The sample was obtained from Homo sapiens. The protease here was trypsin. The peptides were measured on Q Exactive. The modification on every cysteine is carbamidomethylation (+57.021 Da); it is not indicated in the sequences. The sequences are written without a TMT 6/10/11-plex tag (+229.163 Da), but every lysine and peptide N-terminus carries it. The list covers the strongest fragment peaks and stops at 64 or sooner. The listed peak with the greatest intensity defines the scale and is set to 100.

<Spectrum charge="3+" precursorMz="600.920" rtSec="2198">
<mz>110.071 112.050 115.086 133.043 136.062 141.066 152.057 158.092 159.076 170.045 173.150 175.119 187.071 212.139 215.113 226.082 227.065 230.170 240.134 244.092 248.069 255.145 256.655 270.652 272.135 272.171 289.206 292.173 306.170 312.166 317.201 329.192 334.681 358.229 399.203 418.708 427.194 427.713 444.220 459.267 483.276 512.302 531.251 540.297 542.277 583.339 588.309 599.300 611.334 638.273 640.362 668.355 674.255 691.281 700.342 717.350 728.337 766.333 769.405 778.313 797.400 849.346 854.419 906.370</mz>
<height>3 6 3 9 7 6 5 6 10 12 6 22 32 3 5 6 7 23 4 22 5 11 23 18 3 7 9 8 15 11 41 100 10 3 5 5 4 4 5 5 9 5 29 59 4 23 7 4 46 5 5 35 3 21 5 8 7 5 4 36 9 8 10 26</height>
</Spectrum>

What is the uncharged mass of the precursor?
Computed: 1799.738 Da. Method: (m/z − 1.00728) × 3.

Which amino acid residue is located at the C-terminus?
The residue is arginine (R).

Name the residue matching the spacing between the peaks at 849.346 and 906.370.
The gap amounts to 57.024; the matching residue is glycine (G) at residue mass 57.021.

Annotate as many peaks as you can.
175.119 = y(1); 272.171 = y(2); 329.192 = y(3); 444.220 = y(4); 531.251 = y(5); 691.281 = y(6); 778.313 = y(7); 849.346 = y(8); 906.370 = y(9); 317.201 = b(1); 638.273 = b(4); 766.333 = b(6); 158.092 = y(1)-17; 255.145 = y(2)-17; 312.166 = y(3)-17; 427.194 = y(4)-17; 674.255 = y(6)-17; 483.276 = b(3)-98; 540.297 = b(4)-98; 611.334 = b(5)-98; 668.355 = b(6)-98; 797.400 = b(7)-98; 854.419 = b(8)-98; 289.206 = a(1); 141.066 = internal AS-18; 159.076 = internal AS; 187.071 = internal GE; 226.082 = internal GEG-18; 244.092 = internal GEG; 248.069 = internal SC; 133.043 = Imm-C(cam); 230.170 = intact tag

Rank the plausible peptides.
SPS(+79.97)GAGEGASCSDGPR
Estimated confidence: highly likely